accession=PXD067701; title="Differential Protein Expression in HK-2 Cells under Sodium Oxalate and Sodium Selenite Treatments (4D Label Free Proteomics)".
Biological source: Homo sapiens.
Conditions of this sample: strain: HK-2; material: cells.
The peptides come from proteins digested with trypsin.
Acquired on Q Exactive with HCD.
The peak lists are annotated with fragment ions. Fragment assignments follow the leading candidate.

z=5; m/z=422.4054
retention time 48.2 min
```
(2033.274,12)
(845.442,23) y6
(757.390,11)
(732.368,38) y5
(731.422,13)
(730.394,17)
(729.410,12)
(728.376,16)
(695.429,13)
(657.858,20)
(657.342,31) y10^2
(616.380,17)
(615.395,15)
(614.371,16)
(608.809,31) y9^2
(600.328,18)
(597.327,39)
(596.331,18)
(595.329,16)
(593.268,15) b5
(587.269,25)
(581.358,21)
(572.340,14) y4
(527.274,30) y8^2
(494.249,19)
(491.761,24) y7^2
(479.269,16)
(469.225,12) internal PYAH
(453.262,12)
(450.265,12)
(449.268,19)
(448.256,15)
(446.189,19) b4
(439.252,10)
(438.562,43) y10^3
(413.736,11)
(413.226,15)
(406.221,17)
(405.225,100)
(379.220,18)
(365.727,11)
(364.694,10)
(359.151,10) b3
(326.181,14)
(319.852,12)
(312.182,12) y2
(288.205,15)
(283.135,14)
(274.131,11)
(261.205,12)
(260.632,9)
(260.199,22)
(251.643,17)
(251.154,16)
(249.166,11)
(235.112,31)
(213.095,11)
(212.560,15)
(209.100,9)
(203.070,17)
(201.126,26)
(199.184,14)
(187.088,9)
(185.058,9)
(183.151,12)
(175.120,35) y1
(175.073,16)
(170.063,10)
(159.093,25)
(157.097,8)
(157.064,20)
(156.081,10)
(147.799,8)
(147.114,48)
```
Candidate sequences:
1. DKDSFSDPYAHIC[Carbamidomethyl]FLHR (confidence 99%)
Modified residues: carbamidomethylation on C13; Elemental formula: C94H134N26O28S; Bonds covered: 12 of 16; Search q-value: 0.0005; Termini: one end was not made by the enzyme; Order taken from the database: D1-D3, S6-D7, F14-L15